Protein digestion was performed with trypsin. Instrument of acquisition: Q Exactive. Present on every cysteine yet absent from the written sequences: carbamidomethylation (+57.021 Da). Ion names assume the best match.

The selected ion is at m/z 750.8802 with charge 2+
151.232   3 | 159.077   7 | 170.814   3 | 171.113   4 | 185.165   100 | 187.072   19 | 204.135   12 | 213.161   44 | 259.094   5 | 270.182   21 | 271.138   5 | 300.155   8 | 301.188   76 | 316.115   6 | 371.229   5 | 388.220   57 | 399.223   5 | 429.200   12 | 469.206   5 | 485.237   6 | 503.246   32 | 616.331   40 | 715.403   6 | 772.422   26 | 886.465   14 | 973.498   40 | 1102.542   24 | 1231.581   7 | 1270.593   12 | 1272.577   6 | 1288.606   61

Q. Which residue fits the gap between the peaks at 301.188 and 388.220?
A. The spacing of 87.032 matches serine (S), whose residue mass is 87.032.

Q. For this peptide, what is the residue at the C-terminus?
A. Lysine, K.

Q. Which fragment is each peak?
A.
204.135: y2 +GK
301.188: y3 +P
388.220: y4 +S
503.246: y5 +D
616.331: y6 +I
715.403: y7 +V
772.422: y8 +G
886.465: y9 +N
973.498: y10 +S
1102.542: y11 +E
1231.581: y12 +E
1288.606: y13 +G
213.161: b2 +VL
270.182: b3 +G
399.223: b4 +E
485.237: y5-H2O
1270.593: y13-H2O
185.165: a2
371.229: a4
159.077: int. GE-CO
171.113: int. LG
187.072: int. GE
259.094: int. EE
271.138: int. NGV
300.155: int. LGE
316.115: int. GEE
429.200: int. LGEE

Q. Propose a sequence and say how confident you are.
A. VLGEESNGVIDSPGK (near certain)

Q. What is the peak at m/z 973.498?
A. The peak at m/z 973.498 comes from y10, that is, the last 10 residues (SNGVIDSPGK), charge 1+.

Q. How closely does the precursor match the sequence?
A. The calculated m/z comes out at 750.8807, for an error of -0.6 ppm.

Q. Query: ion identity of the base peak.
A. The peak at m/z 185.165 comes from a2, that is, the first 2 residues (VL), charge 1+, minus CO.

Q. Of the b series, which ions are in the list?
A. b2, b3 and b4.